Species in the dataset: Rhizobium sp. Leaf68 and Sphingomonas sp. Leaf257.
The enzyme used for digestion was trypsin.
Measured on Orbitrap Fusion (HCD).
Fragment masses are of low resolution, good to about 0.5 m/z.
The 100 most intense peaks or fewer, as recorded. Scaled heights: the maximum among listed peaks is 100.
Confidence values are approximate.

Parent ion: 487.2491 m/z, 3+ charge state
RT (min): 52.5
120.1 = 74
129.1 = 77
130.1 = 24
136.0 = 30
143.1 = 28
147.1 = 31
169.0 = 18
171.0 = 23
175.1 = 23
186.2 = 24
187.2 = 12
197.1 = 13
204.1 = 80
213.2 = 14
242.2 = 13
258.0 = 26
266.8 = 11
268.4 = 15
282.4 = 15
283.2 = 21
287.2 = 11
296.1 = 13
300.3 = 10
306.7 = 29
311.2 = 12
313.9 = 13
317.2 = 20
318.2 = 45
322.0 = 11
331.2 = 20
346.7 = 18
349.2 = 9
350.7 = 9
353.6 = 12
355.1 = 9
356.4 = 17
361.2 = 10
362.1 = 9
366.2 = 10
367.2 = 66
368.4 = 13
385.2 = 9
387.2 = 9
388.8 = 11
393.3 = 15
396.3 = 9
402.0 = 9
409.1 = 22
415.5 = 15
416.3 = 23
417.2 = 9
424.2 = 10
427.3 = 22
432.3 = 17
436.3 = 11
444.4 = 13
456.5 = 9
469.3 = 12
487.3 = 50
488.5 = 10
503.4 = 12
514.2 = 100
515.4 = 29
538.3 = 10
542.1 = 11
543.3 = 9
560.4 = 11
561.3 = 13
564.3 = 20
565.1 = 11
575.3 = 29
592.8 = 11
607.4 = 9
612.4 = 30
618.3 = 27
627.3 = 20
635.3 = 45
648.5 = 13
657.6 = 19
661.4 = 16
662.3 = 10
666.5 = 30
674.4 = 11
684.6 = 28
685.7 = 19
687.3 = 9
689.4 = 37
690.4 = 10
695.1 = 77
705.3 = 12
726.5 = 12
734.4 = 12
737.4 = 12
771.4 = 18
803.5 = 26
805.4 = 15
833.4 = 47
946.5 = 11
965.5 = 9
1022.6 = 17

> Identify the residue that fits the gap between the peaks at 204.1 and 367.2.
Spacing 163.1 -> tyrosine (Y), residue mass 163.1.

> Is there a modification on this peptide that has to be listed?
Nope.

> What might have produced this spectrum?
AGFRAGESGLFYGK
Confidence: high

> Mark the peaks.
* 120.1 = imm F
* 129.1 = b(2)
* 136.0 = imm Y
* 147.1 = y(1)
* 186.2 = y(2)-H2O
* 204.1 = y(2)
* 349.2 = y(3)-H2O
* 367.2 = y(3)
* 368.4 = y(3) M+1
* 388.8 = b(8)++
* 432.3 = b(4)
* 503.4 = b(5)
* 514.2 = y(4)
* 515.4 = y(4) M+1
* 560.4 = b(6)
* 592.8 = y(11)++
* 627.3 = y(5)
* 657.6 = b(13)++ or y(12)-H2O++
* 666.5 = y(12)++
* 689.4 = b(7)
* 690.4 = b(7) M+1
* 695.1 = y(13)++
* 771.4 = y(7)
* 833.4 = b(9)
* 946.5 = b(10)

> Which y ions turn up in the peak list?
y1, y2, y3, y4, y5, y7, y11, y12 and y13.

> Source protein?
Opacity protein (N4G62_08545, A0ABU5LQ67, Sphingomonas sanguinis), residues 125 to 138; number of other genes with the same peptide: 3.

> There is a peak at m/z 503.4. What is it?
m/z 503.4 is due to b(5), that is, the first 5 residues (AGFRA), charge 1+.